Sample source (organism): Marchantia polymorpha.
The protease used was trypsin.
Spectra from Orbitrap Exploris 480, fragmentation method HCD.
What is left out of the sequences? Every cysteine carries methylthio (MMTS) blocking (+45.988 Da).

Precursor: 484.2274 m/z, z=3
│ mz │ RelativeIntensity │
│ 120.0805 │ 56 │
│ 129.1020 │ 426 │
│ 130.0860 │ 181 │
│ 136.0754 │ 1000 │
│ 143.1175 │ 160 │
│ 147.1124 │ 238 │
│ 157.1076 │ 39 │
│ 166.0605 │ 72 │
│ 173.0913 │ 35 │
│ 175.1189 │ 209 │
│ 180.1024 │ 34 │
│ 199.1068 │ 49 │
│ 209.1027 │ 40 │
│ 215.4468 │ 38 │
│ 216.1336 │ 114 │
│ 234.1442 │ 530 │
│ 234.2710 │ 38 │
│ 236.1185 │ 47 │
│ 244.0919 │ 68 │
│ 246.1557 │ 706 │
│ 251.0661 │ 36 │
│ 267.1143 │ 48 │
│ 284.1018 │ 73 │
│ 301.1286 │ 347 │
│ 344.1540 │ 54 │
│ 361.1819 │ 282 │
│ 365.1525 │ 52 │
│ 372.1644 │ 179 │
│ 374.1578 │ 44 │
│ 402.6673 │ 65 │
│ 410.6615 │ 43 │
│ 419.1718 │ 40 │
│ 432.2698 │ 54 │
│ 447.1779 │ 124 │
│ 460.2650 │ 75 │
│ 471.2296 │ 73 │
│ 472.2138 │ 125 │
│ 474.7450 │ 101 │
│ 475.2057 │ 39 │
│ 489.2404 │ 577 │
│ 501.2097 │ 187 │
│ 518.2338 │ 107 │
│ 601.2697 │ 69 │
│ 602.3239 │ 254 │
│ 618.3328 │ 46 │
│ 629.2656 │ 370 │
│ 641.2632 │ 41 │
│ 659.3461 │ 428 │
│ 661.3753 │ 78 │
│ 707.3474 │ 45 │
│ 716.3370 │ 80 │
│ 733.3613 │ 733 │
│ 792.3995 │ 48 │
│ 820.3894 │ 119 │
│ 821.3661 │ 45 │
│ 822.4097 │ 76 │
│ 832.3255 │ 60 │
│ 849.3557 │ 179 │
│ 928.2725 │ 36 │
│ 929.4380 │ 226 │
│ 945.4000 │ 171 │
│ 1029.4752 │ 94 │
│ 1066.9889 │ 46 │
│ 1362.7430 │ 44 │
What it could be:
1. YHAEQYGLQDAR [99%]
Monoisotopic mass: 1449.6637 Da
Error: -2.3 ppm
Matched intensity: 55%
Backbone bonds with an ion: 10 of 11
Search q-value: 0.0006
Neutral mass: 1449.660 Da
Fragment assignments: Y immonium at 136.0754; y2 at 246.1557; y4 at 489.2404; y6 at 659.3461; b5 at 629.2656; b2 at 301.1286; y3 at 361.1819; y5 at 602.3239; y1 at 175.1189; b4 at 501.2097; b7 at 849.3557; b3 at 372.1644; b8-NH3 at 945.4000; y4-NH3 at 472.2138; y7 at 822.4097; y4-H2O at 471.2296; a5 at 601.2697; internal QD at 244.0919; b7-NH3 at 832.3255; y3-NH3 at 344.1540; y4-H2O++ at 236.1185; internal HA at 209.1027; y1-H2O at 157.1076